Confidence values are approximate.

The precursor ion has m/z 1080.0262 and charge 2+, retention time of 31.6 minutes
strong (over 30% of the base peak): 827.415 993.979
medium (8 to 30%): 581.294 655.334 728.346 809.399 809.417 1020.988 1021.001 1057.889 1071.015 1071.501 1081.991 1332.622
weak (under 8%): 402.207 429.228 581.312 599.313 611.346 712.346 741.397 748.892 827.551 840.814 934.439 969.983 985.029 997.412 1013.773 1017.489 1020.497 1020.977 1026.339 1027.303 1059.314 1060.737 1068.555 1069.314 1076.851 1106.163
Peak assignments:
b6-H2O 581.294
b6 599.313
int(PESLEV) 655.334
b7 728.346
b8-H2O 809.399
b8 827.415
b17++ 934.439
b18++ 969.983
y18++ 993.979
b19++ 1020.497
b19++ 13C 1021.001
prec-H2O++ 1071.015
prec-NH3++ 1071.501
y12 1332.622
Likeliest peptide: ATPESLEVPEVTEDVDRATT
Match confidence: 90%
Other candidates: none
Explained intensity: 67% | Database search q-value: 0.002 | Protein's organism: Mus musculus | Neutral mass: 2158.038 Da

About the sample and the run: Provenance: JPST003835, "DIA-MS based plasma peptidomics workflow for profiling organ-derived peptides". Taxonomy: Mus musculus. The sample: material: kidney; extract: endogenous peptide extract. Take into account that no protease digestion was applied to these peptides. Instrument = timsTOF HT.